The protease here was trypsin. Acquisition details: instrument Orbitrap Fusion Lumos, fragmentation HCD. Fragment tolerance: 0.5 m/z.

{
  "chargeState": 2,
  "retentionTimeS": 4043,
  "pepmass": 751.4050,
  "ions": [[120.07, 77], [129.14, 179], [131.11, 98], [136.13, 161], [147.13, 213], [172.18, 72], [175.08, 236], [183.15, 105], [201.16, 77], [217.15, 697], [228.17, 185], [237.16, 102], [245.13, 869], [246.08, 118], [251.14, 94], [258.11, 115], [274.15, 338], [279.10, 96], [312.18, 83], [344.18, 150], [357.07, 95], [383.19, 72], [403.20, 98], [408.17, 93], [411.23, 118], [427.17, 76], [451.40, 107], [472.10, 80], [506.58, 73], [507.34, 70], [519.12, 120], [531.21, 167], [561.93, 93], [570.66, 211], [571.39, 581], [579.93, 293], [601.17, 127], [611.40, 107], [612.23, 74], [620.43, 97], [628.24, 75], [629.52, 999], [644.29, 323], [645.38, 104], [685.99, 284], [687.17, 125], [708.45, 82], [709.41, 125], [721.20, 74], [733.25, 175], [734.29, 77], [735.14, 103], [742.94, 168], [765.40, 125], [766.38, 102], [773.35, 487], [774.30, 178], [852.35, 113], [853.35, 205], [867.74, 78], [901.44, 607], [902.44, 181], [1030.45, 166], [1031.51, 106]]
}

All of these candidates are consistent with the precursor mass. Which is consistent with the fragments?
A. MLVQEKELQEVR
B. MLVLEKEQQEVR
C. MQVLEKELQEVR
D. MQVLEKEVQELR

MLVQEKELQEVR, listed as A. b and y ions that find a matching peak: 16 for A, 9 for B, 12 for C and 9 for D.

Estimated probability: 99%
Explained peaks:
y1 175.08
y2 274.15
y3 403.20
y4 531.21
y5 644.29
y6 773.35
y7 901.44
y7(2+) 451.40
y8 1030.45
y9(2+) 579.93
y10(2+) 629.52
y11(2+) 685.99
b2 245.13
b3 344.18
b4 472.10
b5 601.17
a2 217.15
y5 iso1 645.38
y6 iso1 774.30
y7 iso1 902.44
y8 iso1 1031.51